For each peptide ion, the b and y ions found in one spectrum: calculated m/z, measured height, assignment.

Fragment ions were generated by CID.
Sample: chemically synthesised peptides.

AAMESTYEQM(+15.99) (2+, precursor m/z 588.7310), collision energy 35
166.053 5 y1
274.122 10 b3
294.112 63 y2
403.165 55 b4
423.154 85 y3
490.197 36 b5
591.244 2 b6
687.265 59 y5
754.308 86 b7
774.297 100 y6
883.350 76 b8
903.340 37 y7
1011.409 81 b9
1034.380 3 y8

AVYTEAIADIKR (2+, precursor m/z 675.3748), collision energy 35
303.214 5 y2
334.176 5 b3
358.227 1 y6^2+
416.298 23 y3
435.224 6 b4
458.267 6 y8^2+
508.790 20 y9^2+
531.325 31 y4
564.266 5 b5
588.319 1 b11^2+
590.322 100 y10^2+
602.362 67 y5
635.304 13 b6
639.856 6 y11^2+
715.446 44 y6
748.388 8 b7
786.483 61 y7
819.425 4 b8
915.526 30 y8
934.452 5 b9
1016.573 26 y9
1047.536 2 b10
1175.631 1 b11
1179.637 15 y10

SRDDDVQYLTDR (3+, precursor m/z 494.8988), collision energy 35
175.119 4 y1
196.100 1 y3^2+
244.140 2 b2
252.642 5 y4^2+
290.146 8 y2
295.114 1 b5^2+
334.174 34 y5^2+
344.648 21 b6^2+
359.167 4 b3
391.194 59 y3
398.203 32 y6^2+
408.678 100 b7^2+
447.738 3 y7^2+
474.194 13 b4
490.209 2 b8^2+
504.278 47 y4
505.251 17 y8^2+
546.751 47 b9^2+
562.765 1 y9^2+
589.221 10 b5
597.275 13 b10^2+
620.278 9 y10^2+
654.789 3 b11^2+
667.341 70 y5
688.290 31 b6
698.329 1 y11^2+
795.400 8 y6
816.348 24 b7
894.468 1 y7
979.412 6 b8
1009.495 1 y8
1092.496 1 b9

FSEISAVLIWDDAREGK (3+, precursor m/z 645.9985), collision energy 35
204.134 1 y2
235.108 6 b2
245.143 1 y4^2+
280.661 1 y5^2+
333.177 1 y3
338.175 1 y6^2+
364.150 5 b3
395.688 1 y7^2+
477.234 3 b4
488.728 2 y8^2+
489.278 2 y4
545.270 3 y9^2+
560.315 1 y5
564.266 1 b5
601.812 5 y10^2+
635.304 1 b6
651.346 1 y11^2+
675.342 1 y6
686.865 11 y12^2+
730.381 57 y13^2+
734.372 1 b7
786.923 46 y14^2+
790.369 1 y7
802.409 1 b14^2+
847.456 1 b8
851.444 100 y15^2+
866.931 1 b15^2+
894.960 39 y16^2+
895.441 39 b16^2+
960.540 1 b9
976.448 1 y8
1089.532 1 y9
1146.619 1 b10
1202.616 1 y10
1261.646 1 b11
1301.685 1 y11
1372.722 1 y12
1376.673 1 b12
1447.710 1 b13

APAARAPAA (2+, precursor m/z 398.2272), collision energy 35
161.092 1 y2
169.097 12 b2
234.140 1 b5^2+
240.134 5 b3
243.145 1 y5^2+
258.145 5 y3
269.658 2 b6^2+
278.664 1 y6^2+
311.171 2 b4
314.182 6 y7^2+
318.185 10 b7^2+
329.182 2 y4
353.703 36 b8^2+
362.709 100 y8^2+
467.272 4 b5
485.283 5 y5
538.310 9 b6
556.320 13 y6
627.357 41 y7
635.362 1 b7
706.399 3 b8
724.410 2 y8

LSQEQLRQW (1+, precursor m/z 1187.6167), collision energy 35
458.225 5 b4
489.257 5 y3
586.283 13 b5
602.341 8 y4
699.367 12 b6
730.399 70 y5
855.468 100 b7
859.442 9 y6
983.527 56 b8
987.501 10 y7
1074.533 10 y8

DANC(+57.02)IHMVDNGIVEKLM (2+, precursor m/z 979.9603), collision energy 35
301.114 1 b3
391.237 4 y3
452.252 3 y8^2+
461.145 4 b4
471.202 3 b8^2+
520.280 86 y4
559.300 3 y10^2+
574.229 3 b5
614.248 5 b11^2+
619.348 9 y5
624.820 3 y11^2+
693.349 4 y12^2+
711.288 12 b6
720.324 5 b13^2+
732.432 4 y6
784.845 4 b14^2+
789.454 8 y7
829.907 12 y14^2+
842.328 14 b7
848.893 23 b15^2+
903.497 27 y8
905.435 100 b16^2+
922.447 35 y16^2+
941.397 44 b8
1018.524 16 y9
1056.424 30 b9
1117.592 12 y10
1170.467 9 b10
1227.488 6 b11
1248.633 15 y11
1340.572 23 b12
1385.692 14 y12
1439.641 25 b13
1498.776 2 y13
1568.683 17 b14
1658.806 1 y14
1696.778 1 b15

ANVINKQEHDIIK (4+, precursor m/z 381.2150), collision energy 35
147.113 1 y1
186.087 11 b2
187.144 2 y3^2+
209.127 1 y5^3+
252.141 1 y6^3+
260.197 1 y2
285.156 4 b3
294.828 1 y7^3+
313.187 2 y5^2+
320.692 1 b6^2+
337.526 2 y8^3+
375.540 20 y9^3+
398.240 1 b4
413.235 47 y10^3+
441.738 3 y7^2+
446.258 100 y11^3+
449.243 1 b8^2+
459.249 1 b12^3+
484.272 38 y12^3+
488.308 4 y4
505.785 2 y8^2+
512.283 1 b5
517.773 1 b9^2+
562.807 6 y9^2+
575.286 1 b10^2+
619.349 5 y10^2+
625.367 1 y5
631.828 1 b11^2+
640.378 1 b6
668.883 1 y11^2+
754.409 1 y6
882.468 1 y7

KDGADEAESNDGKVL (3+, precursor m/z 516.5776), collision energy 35
151.079 1 b3^2+
180.136 1 y3^2+
231.170 3 y2
244.111 1 b5^2+
244.129 1 b2
266.160 1 y5^2+
301.151 1 b3
308.632 1 b6^2+
323.182 1 y6^2+
344.151 2 b7^2+
359.265 1 y3
366.698 7 y7^2+
372.188 1 b4
408.672 5 b8^2+
416.287 6 y4
431.219 2 y8^2+
452.188 3 b9^2+
466.738 1 y9^2+
487.215 1 b5
509.210 1 b10^2+
531.259 5 y10^2+
531.314 5 y5
566.723 7 b11^2+
588.773 1 y11^2+
595.234 1 b12^2+
616.257 3 b6
624.291 1 y12^2+
645.357 5 y6
652.802 1 y13^2+
659.281 18 b13^2+
687.294 4 b7
708.815 100 b14^2+
732.389 4 y7
816.337 5 b8
861.431 1 y8
903.369 1 b9
932.468 1 y9
1017.412 1 b10
1061.511 1 y10
1132.439 1 b11
1176.538 1 y11
1189.460 1 b12

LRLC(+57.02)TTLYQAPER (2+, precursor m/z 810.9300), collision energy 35
270.192 10 b2
304.162 2 y2
373.205 3 b6^2+
382.190 4 y6^2+
383.277 8 b3
401.214 37 y3
472.251 32 y4
489.256 3 y8^2+
511.279 6 b8^2+
543.307 6 b4
575.308 3 b9^2+
600.310 39 y5
610.826 7 b10^2+
644.355 14 b5
659.353 5 b11^2+
676.337 6 y11^2+
745.403 66 b6
754.388 27 y12^2+
763.373 76 y6
858.487 28 b7
876.457 43 y7
977.505 46 y8
1021.550 35 b8
1078.553 50 y9
1149.609 49 b9
1220.646 100 b10
1238.583 44 y10
1317.698 1 b11
1351.667 86 y11
1446.741 73 b12

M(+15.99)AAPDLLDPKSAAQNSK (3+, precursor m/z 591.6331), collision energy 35
219.080 8 b2
234.145 1 y2
290.117 7 b3
309.664 1 y6^2+
348.188 1 y3
353.180 1 y7^2+
387.170 1 b4
417.227 1 y8^2+
465.754 37 y9^2+
476.246 1 y4
502.197 1 b5
523.267 1 y10^2+
547.283 1 y5
579.809 2 y11^2+
613.808 1 b12^2+
615.281 1 b6
618.321 1 y6
636.351 5 y12^2+
693.865 1 y13^2+
705.353 2 y7
713.356 1 b14^2+
728.365 1 b7
742.391 100 y14^2+
770.377 1 b15^2+
777.910 33 y15^2+
813.428 6 y16^2+
813.893 6 b16^2+
833.448 1 y8
843.392 8 b8
930.500 4 y9
1045.527 1 y10
1068.539 1 b10
1158.611 1 y11

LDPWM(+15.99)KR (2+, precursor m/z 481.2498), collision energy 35
175.119 1 y1
229.118 2 b2
303.214 2 y2
318.668 1 y4^2+
326.171 1 b3
367.194 100 y5^2+
394.194 1 b6^2+
424.708 5 y6^2+
450.249 2 y3
512.250 1 b4
636.329 3 y4
659.286 1 b5
733.381 10 y5
787.381 1 b6
848.408 1 y6